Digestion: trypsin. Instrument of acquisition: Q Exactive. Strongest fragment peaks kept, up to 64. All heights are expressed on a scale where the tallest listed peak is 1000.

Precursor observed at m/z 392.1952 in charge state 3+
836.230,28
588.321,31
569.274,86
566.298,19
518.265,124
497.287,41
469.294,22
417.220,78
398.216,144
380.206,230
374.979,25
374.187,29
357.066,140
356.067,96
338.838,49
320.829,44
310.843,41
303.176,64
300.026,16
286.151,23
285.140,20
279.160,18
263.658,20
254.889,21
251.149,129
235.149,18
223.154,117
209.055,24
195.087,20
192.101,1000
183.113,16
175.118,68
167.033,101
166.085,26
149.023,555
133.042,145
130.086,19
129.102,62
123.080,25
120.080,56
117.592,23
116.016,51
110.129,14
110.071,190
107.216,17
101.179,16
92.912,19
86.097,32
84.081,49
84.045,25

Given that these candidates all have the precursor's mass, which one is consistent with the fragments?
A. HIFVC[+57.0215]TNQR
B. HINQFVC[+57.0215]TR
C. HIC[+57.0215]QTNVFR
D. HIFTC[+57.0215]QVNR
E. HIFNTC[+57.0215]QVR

Answer: A
b and y ions that find a matching peak: 7 for A, 2 for B, 2 for C, 3 for D and 3 for E.

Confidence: 99%
Assigned peaks: Q-17 immonium (84.045); L/I immonium (86.097); H immonium (110.071); F immonium (120.080); C(cam) immonium (133.042); y_1 (175.118); a_2 (223.154); b_2 (251.149); y_2-17 (286.151); y_2 (303.176); b_3-18 (380.206); b_3 (398.216); y_3 (417.220); b_4 (497.287); y_4 (518.265)